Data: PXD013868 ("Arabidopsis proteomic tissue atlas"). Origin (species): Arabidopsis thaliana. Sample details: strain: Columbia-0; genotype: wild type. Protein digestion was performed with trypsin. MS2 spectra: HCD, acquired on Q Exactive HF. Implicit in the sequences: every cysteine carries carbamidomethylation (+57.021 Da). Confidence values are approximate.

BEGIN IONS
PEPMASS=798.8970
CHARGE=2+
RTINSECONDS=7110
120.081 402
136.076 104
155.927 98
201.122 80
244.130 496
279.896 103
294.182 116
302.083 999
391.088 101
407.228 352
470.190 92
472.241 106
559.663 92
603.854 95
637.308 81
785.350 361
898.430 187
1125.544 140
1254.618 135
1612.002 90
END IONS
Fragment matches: {"y2": 294.182, "y6": 785.350, "y7": 898.430, "y10": 1254.618, "b3": 244.130, "b5": 472.241, "int. LS": 201.122, "imm F": 120.081}
Putative peptide: SGVVENLLSW[Dioxidation]ADFK
How sure: speculative, 35%
Neutral mass: 1595.779 Da